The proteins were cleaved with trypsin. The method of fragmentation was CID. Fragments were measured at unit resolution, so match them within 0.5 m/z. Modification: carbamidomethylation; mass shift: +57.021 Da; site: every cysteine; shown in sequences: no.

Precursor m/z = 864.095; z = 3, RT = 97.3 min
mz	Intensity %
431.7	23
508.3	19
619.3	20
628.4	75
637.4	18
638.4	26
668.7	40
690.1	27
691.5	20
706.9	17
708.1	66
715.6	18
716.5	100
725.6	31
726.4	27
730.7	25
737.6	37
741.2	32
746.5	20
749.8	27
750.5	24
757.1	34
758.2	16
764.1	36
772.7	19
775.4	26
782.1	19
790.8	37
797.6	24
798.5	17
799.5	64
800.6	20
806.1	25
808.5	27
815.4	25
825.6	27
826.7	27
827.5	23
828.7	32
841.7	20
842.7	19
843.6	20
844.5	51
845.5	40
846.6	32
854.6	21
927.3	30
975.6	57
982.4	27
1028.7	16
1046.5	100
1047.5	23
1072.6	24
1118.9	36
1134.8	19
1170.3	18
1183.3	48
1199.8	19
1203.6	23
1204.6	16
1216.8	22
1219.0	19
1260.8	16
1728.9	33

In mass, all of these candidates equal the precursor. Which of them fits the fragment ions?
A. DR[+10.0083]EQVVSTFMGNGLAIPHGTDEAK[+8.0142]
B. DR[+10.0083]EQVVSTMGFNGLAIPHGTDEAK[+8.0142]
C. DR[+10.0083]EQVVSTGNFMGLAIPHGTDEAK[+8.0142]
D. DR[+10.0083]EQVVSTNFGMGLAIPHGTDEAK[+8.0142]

A
The number of matched b and y ions is 19 for A, 17 for B, 16 for C and 16 for D.

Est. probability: 0.99
Fragment ions: 431.7 (y(8) 2+); 628.4 (y(6)); 638.4 (b(5)); 716.5 (b(13) 2+); 764.1 (b(14)-H2O 2+); 772.7 (b(14) 2+); 799.5 (b(15)-H2O 2+); 808.5 (b(15) 2+); 844.5 (y(8)-H2O); 927.3 (y(18) 2+); 975.6 (y(9)); 982.4 (b(18) 2+); 1046.5 (y(10)); 1047.5 (y(10) M+1); 1072.6 (b(9)); 1118.9 (b(21) 2+); 1183.3 (b(22) 2+); 1203.6 (b(10)); 1204.6 (b(10) M+1); 1216.8 (y(12)); 1219.0 (b(23) 2+); 1728.9 (b(16))